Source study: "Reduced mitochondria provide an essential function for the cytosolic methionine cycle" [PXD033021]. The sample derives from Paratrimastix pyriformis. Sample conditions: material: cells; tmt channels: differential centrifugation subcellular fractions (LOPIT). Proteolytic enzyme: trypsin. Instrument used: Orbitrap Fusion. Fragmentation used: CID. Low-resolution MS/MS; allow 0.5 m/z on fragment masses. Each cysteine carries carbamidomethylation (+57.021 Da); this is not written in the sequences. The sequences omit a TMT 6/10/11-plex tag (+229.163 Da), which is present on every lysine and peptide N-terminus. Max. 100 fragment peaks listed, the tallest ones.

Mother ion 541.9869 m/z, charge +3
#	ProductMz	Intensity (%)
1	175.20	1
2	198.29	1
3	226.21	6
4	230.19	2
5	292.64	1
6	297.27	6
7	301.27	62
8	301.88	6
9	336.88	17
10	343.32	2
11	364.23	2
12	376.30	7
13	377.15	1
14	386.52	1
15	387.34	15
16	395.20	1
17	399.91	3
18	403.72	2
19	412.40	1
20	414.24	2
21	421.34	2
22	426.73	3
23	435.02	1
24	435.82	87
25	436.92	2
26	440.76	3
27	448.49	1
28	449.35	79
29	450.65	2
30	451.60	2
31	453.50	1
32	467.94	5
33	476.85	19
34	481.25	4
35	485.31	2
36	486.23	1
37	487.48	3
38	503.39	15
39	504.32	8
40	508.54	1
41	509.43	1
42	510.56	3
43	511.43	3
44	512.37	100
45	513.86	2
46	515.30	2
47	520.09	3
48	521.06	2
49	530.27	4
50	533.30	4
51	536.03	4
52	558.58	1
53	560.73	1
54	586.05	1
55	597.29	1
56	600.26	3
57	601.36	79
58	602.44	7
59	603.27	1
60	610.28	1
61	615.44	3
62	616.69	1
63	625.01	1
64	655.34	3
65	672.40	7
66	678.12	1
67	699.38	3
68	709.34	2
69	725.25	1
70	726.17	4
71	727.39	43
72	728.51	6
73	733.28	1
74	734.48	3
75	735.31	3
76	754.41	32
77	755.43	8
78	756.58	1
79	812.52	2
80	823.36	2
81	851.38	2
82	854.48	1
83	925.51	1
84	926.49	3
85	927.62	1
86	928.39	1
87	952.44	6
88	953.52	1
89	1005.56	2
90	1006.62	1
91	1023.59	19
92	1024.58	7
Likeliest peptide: IAEPSPQAPQK
Confidence: 99%
Close rivals: nothing close
Formula: C67[13C]8H124N16[15N]2O21
Theoretical neutral mass: 1622.9398 Da
Bonds covered: 7 of 10
Protein match: FAD-dependent oxidoreductase (PAPYR_1887, A0ABQ8UW21)
Neutral mass: 1622.939 Da
Annotated peaks:
y3++: 301.27
y4++: 336.88
b1+: 343.32
y1+: 376.30
y1+ M+1: 377.15
b2+: 414.24
y6++: 449.35
b7++: 476.85
b8-H2O++: 503.39
y2+: 504.32
b8++: 512.37
a3+: 515.30
y3+: 601.36
y3+ M+1: 602.44
y4-NH3+: 655.34
y4+: 672.40
b5-H2O+: 709.34
b5+: 727.39
b5+ M+1: 728.51
b7+: 952.44
b7+ M+1: 953.52
b8-H2O+: 1005.56
b8-H2O+ M+1: 1006.62
b8+: 1023.59
b8+ M+1: 1024.58